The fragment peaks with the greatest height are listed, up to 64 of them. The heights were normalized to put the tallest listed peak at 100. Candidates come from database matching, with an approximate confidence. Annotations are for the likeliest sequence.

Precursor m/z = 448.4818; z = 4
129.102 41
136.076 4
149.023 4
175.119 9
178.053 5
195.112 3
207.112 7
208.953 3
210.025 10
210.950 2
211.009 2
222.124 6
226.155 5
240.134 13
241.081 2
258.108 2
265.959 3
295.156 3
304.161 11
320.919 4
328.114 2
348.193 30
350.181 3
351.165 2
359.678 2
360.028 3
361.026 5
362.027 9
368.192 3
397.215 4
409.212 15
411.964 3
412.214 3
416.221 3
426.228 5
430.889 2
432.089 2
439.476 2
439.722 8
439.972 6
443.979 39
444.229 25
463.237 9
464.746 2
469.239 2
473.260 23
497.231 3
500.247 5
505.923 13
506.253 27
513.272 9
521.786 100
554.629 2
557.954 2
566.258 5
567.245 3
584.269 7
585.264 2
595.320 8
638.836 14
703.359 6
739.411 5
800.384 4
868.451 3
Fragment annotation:
| m/z | ion |
|---|---|
| 175.12 | y1 +R |
| 304.16 | y2 +E |
| 295.16 | y4^2 +RE |
| 359.68 | y5^2 +E |
| 409.21 | y6^2 +V |
| 473.26 | y7^2 +K |
| 521.79 | y8^2 +P |
| 348.19 | y8^3 |
| 595.32 | y9^2 +F |
| 397.22 | y9^3 |
| 638.84 | y10^2 +S |
| 426.23 | y10^3 |
| 703.36 | y11^2 +E |
| 469.24 | y11^3 |
| 554.63 | y13^3 +KQ |
| 416.22 | y13^4 |
| 351.17 | y5-NH3^2 |
| 800.38 | y6-NH3 |
| 464.75 | y7-NH3^2 |
| 513.27 | y8-NH3^2 |
| 240.13 | b2-H2O |
| 368.19 | b3-H2O |
| 497.23 | b4-H2O |
| 584.27 | b5-H2O |
| 443.98 | p-H2O^4 |
| 444.23 | p-NH3^4 |
| 226.16 | internal PK |
| 258.11 | internal QE |
| 739.41 | internal PKVERE |
Candidate peptides:
* EKQESFPKVEREER	very high, 99%
Modified residues: none
Elemental formula: C76H123N23O27
Precursor error: +1.2 ppm
Intensity explained: 62%
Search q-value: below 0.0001
Protein match: IP13321p (Dmel\CG15784, Q9W4C1)
Location: 510-523
Organism: Drosophila melanogaster
Residues whose order the peaks leave open: K2-Q3, R11-E12

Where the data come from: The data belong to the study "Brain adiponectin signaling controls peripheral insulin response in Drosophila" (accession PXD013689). Sampled organism(s): Drosophila melanogaster. The peptides result from digestion with trypsin. The peptides were measured on Q Exactive.